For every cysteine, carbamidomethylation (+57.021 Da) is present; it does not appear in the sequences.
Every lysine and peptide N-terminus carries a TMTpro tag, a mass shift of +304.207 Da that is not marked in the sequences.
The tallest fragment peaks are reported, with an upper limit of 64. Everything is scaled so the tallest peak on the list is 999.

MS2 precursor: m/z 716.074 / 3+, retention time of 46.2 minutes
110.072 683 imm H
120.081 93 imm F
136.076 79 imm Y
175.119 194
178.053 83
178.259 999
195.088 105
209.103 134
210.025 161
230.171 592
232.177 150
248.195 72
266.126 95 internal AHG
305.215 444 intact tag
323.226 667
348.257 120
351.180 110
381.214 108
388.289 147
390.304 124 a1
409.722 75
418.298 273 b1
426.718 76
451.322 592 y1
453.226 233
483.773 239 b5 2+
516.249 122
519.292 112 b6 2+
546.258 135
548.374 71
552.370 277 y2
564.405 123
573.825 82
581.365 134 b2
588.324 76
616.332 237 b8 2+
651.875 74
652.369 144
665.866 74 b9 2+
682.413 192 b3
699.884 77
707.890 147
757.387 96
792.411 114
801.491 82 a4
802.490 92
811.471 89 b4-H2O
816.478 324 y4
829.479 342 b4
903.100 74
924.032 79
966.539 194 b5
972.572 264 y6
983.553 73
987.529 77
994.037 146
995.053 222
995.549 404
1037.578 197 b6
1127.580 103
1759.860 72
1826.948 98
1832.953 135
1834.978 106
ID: IYTFHAHGVTYTK (0.99)
Monoisotopic mass: 2145.1868 Da
Bond coverage: 11 of 12
From protein: Ceruloplasmin (Cp, Q61147)
Residues: 116-128

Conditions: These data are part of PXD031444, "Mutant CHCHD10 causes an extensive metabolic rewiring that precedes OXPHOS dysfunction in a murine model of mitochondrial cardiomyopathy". The sample was obtained from Mus musculus. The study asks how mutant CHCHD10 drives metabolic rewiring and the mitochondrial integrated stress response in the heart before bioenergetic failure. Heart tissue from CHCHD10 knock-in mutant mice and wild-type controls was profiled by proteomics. The sample: material: heart. The protease used was trypsin. Instrument: Orbitrap Fusion Lumos (fragmentation by HCD).